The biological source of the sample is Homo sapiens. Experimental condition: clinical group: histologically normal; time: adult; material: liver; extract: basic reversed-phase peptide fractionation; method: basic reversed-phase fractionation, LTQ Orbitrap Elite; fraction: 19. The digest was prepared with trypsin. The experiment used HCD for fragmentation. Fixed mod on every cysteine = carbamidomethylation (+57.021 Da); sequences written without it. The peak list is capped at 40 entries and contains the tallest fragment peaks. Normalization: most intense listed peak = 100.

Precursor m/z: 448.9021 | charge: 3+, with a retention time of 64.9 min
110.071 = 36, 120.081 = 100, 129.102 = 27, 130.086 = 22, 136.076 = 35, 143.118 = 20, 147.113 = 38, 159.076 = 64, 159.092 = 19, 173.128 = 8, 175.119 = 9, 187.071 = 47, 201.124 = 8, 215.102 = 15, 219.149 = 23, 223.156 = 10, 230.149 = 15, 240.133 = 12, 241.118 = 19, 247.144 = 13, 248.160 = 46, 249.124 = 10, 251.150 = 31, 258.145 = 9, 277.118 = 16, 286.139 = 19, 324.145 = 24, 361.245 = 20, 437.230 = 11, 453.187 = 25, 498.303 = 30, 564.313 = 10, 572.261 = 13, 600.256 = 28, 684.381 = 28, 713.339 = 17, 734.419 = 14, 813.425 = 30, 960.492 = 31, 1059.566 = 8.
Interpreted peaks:
ion	m/z
y_1 +K	147.113
y_2 +T	248.160
y_3 +I	361.245
y_4 +H	498.303
y_5 +W	684.381
y_6 +E	813.425
y_7 +F	960.492
y_8 +V	1059.566
b_2 +VN[+0.9840]	215.102
b_3 +A	286.139
y_1-H2O	129.102
y_1-NH3	130.086
y_2-H2O	230.149
a_3	258.145
internal N[+0.9840]A-CO	159.076
internal N[+0.9840]A	187.071
internal VF-CO	219.149
internal HI-CO	223.156
internal VF	247.144
internal FE-CO	249.124
internal HI	251.150
internal FE	277.118
internal WH	324.145
internal WHI	437.230
internal EWH	453.187
internal FEWH	600.256
imm. H	110.071
imm. F	120.081
imm. W	159.092
Potential peptides:
1. VN[+0.9840]AVFEWHITK (almost certain)
PTMs: deamidation on N2
Calculated monoisotopic mass: 1343.6874 Da
Mass error: -2.2 ppm
Precursor neutral mass: 1343.684 Da
Residues whose order the peaks leave open: V1-N2